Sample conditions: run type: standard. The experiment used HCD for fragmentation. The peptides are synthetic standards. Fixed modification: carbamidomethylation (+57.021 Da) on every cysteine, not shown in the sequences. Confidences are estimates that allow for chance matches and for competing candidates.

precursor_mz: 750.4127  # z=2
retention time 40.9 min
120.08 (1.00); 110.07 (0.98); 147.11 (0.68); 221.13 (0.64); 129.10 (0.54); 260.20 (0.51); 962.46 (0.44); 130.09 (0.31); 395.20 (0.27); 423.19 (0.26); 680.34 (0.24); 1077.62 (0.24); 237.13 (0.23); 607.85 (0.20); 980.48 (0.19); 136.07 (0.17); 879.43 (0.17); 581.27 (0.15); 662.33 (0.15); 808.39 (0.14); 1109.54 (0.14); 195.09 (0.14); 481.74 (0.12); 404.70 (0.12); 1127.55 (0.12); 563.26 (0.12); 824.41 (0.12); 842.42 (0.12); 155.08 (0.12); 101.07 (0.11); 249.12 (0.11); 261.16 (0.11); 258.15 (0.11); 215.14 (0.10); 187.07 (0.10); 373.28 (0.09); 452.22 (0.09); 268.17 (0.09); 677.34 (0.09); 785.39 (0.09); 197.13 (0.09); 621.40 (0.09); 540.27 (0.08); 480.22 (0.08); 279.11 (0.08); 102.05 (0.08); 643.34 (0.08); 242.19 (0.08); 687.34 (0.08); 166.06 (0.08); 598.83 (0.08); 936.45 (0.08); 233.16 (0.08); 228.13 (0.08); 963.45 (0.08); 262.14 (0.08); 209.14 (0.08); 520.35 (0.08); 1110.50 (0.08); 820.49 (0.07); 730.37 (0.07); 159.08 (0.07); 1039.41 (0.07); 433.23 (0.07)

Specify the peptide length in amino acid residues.
Residues: 14.

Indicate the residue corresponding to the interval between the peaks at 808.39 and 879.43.
The gap comes to 71.04. The residue that fits is alanine (A), residue mass 71.04.

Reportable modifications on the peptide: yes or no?
The answer is no.

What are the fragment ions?
147.11 -> y1, 260.20 -> y2, 373.28 -> y3, 520.35 -> y4, 621.40 -> y5, 820.49 -> y7, 1077.62 -> y10, 607.85 -> y11^2, 187.07 -> b2, 423.19 -> b4, 480.22 -> b5, 581.27 -> b6, 680.34 -> b7, 808.39 -> b8, 404.70 -> b8^2, 879.43 -> b9, 980.48 -> b10, 1127.55 -> b11, 129.10 -> y1-H2O, 130.09 -> y1-NH3, 242.19 -> y2-H2O, 598.83 -> y11-H2O^2, 563.26 -> b6-H2O, 662.33 -> b7-H2O, 962.46 -> b10-H2O, 963.45 -> b10-NH3, 481.74 -> b10-H2O^2, 1109.54 -> b11-H2O, 1110.50 -> b11-NH3, 159.08 -> a2, 258.15 -> a3, 395.20 -> a4, 452.22 -> a5, 195.09 -> int. HG, 209.14 -> int. VH-CO, 221.13 -> int. TF-CO, 228.13 -> int. VQ, 233.16 -> int. FI-CO, 237.13 -> int. VH, 249.12 -> int. TF, 261.16 -> int. FI, 101.07 -> imm Q, 110.07 -> imm H, 120.08 -> imm F

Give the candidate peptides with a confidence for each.
ADVHGTVQATFILK
Estimated confidence: near certain, 99%

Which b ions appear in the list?
b2, b4, b5, b6, b7, b8, b9, b10 and b11.